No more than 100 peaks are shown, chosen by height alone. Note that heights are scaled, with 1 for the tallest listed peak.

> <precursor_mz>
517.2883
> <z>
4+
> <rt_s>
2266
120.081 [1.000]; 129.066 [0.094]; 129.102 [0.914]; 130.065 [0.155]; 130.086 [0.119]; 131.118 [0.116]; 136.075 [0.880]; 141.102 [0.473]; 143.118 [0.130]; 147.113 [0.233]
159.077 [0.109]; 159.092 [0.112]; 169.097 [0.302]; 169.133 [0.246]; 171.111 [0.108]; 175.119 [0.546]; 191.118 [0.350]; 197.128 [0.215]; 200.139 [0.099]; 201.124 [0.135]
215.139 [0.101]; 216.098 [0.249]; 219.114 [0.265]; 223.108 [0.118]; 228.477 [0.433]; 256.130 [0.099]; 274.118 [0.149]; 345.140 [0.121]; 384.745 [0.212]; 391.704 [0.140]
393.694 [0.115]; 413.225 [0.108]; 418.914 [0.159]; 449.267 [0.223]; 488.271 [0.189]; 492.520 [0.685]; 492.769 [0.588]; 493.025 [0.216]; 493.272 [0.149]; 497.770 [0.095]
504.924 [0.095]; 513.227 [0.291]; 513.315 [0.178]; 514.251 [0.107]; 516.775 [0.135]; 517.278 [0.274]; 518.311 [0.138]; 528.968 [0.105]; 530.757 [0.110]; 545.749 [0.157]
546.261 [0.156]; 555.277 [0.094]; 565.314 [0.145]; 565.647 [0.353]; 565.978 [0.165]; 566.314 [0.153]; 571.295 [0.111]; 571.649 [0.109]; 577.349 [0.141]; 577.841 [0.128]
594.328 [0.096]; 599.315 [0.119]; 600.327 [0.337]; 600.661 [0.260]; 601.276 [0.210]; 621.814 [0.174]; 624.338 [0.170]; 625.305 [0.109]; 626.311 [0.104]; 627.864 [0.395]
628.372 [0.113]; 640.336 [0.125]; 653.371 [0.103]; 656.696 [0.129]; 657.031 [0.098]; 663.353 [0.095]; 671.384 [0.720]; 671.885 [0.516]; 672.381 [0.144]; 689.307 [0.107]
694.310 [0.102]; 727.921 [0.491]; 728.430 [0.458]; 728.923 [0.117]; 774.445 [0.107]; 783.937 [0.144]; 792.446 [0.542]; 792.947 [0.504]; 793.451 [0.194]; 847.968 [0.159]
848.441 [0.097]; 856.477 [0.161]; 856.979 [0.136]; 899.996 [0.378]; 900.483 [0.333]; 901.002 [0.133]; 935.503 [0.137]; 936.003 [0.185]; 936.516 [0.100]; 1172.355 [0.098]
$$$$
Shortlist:
1) VPASQELSTQKEVQLPRR (prob. 0.99)
Modified residues: none
Theoretical neutral mass: 2065.1280 Da
Precursor mass error: -1.9 ppm
Source protein: Lysine-specific demethylase 4D (KDM4D, Q6B0I6)
Position in protein: 352-369
Taxon: Homo sapiens
Order taken from the database: V13-R17
Ions assigned:
175.119,y1
384.745,y6++
449.267,y7++
513.315,y8++
577.349,y9++
627.864,y10++
418.914,y10+++
671.384,y11++
727.921,y12++
792.446,y13++
856.477,y14++
899.996,y15++
600.327,y15+++
935.503,y16++
492.520,y17++++
197.128,b2
783.937,y13-NH3++
847.968,y14-NH3++
169.133,a2
256.130,PAS internal
345.140,SQE internal
513.227,PASQE internal
626.311,PASQEL internal
492.769,y17++++ M+1
600.661,y15+++ M+1
671.885,y11++ M+1
672.381,y11++ M+2
792.947,y13++ M+1
793.451,y13++ M+2
856.979,y14++ M+1
936.003,y16++ M+1

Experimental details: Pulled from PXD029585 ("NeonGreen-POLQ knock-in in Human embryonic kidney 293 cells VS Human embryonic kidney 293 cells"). The sample comes from Homo sapiens. The proteins were cleaved with trypsin. Acquisition: HCD on Orbitrap Exploris 480.